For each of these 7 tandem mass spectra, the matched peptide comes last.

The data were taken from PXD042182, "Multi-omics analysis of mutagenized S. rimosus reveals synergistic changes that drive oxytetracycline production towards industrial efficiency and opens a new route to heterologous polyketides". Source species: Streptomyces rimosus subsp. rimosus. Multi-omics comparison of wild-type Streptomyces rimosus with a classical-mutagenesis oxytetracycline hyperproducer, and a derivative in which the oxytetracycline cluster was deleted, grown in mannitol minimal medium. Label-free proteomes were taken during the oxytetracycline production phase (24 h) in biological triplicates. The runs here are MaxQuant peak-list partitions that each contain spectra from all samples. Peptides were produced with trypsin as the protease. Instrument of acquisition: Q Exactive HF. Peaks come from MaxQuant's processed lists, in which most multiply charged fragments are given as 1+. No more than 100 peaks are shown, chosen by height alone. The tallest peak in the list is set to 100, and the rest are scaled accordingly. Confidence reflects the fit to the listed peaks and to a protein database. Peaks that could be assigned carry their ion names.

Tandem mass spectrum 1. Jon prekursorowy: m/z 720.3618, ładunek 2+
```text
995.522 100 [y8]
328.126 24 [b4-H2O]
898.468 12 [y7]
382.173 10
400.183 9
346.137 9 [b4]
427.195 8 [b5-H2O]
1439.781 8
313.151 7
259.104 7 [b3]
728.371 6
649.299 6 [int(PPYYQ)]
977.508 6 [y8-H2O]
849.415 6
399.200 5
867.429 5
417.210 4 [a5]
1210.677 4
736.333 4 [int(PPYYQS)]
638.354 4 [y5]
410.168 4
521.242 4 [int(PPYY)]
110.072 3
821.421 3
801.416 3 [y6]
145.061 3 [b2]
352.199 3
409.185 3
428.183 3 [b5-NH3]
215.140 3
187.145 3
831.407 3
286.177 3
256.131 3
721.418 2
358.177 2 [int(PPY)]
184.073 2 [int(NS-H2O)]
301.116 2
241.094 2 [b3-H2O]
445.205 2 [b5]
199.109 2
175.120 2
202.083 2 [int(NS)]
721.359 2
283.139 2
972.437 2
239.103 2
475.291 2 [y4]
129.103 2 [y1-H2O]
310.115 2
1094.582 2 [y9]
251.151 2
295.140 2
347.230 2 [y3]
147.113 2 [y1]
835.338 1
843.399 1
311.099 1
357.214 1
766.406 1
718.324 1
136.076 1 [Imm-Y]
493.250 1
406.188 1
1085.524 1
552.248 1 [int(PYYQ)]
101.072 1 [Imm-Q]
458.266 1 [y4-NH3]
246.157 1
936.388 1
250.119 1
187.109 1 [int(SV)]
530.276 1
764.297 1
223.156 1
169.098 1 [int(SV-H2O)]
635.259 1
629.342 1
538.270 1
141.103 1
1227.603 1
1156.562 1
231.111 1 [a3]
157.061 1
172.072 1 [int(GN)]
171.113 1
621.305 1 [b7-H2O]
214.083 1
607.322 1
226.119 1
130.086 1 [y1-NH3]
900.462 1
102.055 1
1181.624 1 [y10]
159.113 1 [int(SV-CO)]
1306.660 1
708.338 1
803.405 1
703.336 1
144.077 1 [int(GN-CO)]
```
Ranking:
- SGNSVPPYYQSLK (99%)
Modified residues: none

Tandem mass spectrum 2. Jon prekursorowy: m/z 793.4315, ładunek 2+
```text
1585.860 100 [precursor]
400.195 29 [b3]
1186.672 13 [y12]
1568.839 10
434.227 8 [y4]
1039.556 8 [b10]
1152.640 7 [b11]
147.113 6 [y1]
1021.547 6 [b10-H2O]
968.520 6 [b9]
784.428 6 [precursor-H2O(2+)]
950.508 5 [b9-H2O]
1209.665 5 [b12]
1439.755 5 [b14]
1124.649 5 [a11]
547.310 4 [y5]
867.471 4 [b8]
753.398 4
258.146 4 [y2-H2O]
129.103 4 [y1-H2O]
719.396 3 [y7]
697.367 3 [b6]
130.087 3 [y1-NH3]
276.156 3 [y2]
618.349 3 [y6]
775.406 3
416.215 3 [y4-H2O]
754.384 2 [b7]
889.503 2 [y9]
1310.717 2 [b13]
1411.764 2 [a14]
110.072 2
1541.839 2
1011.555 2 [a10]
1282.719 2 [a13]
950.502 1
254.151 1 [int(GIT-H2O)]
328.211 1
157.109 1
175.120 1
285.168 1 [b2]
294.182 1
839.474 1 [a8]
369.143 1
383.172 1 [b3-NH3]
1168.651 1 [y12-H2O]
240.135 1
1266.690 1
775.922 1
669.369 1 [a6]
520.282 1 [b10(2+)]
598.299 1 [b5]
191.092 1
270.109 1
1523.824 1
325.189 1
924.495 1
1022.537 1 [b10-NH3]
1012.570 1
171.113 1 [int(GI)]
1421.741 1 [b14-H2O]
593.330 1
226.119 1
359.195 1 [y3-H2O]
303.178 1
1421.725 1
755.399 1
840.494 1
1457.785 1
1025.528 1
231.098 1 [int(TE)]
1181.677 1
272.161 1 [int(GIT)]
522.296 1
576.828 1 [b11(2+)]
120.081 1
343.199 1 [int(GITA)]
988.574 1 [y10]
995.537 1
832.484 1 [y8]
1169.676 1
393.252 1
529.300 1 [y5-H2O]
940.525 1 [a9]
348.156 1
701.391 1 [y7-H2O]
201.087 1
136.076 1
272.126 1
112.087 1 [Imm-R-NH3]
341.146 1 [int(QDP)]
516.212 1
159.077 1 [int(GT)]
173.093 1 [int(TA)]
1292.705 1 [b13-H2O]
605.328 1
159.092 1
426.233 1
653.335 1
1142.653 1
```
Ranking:
- RQDPTVGITALGTEK (99%)
Modified residues: none

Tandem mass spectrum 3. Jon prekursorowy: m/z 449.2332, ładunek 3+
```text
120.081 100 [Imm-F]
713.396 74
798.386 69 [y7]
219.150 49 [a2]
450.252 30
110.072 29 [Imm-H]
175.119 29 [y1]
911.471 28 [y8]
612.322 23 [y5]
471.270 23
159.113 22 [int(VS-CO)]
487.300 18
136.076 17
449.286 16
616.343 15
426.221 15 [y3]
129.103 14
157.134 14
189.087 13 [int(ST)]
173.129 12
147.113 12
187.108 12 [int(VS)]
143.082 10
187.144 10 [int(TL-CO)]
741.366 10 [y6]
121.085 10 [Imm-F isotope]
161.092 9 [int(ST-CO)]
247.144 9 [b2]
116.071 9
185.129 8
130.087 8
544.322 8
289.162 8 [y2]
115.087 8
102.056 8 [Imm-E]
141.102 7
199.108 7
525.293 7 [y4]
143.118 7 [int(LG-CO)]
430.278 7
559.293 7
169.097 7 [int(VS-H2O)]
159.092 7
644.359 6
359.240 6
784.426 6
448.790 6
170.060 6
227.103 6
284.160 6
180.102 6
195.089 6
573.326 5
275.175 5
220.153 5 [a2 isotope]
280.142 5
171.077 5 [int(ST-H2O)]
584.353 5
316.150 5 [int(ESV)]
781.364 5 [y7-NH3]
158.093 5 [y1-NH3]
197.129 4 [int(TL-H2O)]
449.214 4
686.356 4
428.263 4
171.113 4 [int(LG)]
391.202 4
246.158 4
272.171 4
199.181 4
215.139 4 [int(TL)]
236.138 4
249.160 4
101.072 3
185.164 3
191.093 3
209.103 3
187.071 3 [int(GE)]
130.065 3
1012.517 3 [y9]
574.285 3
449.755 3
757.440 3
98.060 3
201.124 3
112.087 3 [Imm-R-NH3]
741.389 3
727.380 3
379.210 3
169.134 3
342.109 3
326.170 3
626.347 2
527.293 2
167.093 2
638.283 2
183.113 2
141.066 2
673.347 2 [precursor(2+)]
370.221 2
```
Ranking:
- FVSTLGESVHNR (99%)
Modified residues: none

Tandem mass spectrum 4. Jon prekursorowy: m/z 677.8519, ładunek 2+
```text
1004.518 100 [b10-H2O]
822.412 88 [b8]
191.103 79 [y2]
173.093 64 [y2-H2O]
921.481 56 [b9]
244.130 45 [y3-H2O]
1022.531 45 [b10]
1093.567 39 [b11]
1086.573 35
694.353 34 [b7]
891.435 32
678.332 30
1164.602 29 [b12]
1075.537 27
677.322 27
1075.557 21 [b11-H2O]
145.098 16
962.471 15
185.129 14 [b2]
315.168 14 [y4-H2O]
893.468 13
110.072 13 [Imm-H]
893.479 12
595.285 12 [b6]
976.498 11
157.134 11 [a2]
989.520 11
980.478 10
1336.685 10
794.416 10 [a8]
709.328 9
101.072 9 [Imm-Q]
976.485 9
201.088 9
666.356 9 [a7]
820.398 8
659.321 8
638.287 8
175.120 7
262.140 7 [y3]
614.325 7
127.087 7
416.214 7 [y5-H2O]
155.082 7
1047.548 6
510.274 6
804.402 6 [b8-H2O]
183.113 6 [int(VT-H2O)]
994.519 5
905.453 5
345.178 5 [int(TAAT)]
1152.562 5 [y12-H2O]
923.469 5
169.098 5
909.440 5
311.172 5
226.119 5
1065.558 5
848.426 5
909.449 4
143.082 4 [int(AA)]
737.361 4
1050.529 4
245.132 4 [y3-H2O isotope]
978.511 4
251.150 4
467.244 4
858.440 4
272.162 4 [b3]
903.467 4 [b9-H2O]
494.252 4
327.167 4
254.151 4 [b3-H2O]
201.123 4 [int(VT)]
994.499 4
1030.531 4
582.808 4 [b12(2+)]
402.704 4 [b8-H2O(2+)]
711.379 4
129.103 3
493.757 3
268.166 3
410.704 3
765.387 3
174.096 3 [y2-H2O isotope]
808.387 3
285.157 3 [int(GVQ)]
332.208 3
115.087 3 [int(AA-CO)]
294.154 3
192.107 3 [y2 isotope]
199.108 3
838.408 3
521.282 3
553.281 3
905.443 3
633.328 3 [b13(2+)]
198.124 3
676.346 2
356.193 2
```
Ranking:
- LASEHGVQVTAATA (99%)
Modified residues: none

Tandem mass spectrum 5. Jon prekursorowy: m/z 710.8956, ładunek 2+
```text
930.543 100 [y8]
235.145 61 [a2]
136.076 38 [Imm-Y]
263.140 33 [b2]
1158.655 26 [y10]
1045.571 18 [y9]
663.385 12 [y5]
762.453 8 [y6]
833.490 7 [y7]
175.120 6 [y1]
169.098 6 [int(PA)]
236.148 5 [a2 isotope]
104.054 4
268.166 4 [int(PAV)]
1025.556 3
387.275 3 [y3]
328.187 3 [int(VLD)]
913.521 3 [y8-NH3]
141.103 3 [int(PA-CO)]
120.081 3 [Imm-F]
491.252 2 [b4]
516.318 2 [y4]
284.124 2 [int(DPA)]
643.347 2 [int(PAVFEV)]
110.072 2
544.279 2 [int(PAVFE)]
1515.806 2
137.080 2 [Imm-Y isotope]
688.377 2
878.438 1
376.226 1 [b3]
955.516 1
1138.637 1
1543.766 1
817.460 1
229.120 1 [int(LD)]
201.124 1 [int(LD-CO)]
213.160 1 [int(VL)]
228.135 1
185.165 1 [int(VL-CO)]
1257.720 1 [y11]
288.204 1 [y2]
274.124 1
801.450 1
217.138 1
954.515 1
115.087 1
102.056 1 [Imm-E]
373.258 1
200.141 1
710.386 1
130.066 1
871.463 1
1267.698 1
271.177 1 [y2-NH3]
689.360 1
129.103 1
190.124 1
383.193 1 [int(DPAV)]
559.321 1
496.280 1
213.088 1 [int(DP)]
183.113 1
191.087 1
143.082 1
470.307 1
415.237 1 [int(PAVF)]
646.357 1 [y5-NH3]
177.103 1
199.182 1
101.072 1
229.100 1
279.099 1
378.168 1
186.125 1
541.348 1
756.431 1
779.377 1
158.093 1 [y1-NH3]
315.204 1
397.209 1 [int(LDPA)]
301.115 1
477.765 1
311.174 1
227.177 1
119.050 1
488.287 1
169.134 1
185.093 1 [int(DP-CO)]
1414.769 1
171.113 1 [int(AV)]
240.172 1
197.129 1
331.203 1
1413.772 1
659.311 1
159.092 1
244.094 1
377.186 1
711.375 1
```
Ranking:
- YVLDPAVFEVLR (99%)
Modified residues: none

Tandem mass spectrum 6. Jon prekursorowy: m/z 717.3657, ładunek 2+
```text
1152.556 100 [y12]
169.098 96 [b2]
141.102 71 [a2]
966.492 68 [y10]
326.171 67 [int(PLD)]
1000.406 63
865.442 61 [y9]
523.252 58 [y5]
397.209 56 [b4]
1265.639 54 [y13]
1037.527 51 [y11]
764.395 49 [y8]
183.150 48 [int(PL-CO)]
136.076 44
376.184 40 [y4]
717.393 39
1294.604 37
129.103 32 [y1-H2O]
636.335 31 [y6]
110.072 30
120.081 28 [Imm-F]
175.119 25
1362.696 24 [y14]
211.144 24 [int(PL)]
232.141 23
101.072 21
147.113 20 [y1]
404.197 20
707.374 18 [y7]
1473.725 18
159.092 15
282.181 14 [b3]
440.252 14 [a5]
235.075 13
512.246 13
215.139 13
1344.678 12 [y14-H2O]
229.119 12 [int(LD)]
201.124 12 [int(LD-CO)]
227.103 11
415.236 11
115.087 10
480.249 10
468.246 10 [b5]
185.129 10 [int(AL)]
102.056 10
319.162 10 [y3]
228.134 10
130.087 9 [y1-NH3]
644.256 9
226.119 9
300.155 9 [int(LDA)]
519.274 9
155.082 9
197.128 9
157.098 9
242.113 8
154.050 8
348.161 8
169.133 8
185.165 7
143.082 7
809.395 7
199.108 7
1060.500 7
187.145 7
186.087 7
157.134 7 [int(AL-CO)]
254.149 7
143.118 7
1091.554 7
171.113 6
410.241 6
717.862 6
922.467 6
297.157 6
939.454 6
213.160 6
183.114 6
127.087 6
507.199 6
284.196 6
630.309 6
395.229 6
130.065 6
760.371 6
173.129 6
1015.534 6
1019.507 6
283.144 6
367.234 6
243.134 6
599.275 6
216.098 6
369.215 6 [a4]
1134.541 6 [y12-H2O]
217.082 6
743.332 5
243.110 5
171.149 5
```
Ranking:
- APLDATTGALFGGDK (99%)
Modified residues: none

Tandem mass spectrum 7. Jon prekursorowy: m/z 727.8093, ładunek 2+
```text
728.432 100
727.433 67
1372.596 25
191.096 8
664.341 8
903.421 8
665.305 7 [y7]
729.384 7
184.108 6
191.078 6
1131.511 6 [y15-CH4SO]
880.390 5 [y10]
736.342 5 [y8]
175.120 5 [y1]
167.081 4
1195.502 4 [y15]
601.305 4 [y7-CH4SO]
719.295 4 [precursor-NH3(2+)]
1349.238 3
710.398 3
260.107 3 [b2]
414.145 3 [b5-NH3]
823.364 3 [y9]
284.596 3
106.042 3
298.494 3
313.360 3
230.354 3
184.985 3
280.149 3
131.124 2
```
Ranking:
- QMGGGGSGSAGGGM[Oxidation]ATR (90%)
Modified residues: oxidation on M14